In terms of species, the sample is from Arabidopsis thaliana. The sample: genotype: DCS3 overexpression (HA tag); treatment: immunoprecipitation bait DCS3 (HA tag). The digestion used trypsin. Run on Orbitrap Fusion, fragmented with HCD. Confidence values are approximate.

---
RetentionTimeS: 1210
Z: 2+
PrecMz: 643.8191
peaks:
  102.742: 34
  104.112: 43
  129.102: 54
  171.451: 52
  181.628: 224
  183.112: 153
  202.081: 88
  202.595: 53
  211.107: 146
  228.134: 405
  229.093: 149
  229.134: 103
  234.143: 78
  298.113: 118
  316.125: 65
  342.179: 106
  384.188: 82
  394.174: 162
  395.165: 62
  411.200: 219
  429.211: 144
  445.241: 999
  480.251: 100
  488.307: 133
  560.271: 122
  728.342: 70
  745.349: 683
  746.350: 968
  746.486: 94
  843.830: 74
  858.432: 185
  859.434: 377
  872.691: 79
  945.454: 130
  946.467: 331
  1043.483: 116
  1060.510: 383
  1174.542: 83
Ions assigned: 234.143 y2; 445.241 y4; 560.271 y5; 745.349 y7; 858.432 y8; 945.454 y9; 228.134 b2; 342.179 b3; 429.211 b4; 129.102 y1-H2O; 211.107 b2-NH3; 411.200 b4-H2O; 202.081 int NS; 229.093 int NN; 298.113 int NNS-H2O; 316.125 int NNS
Leading candidate: INNSIGQDPNSK
Confidence in the match: 0.99
Mods: none
Chemical formula: C52H87N17O21
Calculated monoisotopic mass: 1285.6262 Da
Precursor mass error: -2.0 ppm
Bonds covered: 7 of 11
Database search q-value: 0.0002
Observed mass: 1285.624 Da
Stretches of unproven order: I1-N2, G6-Q7, P9-N10, S11-K12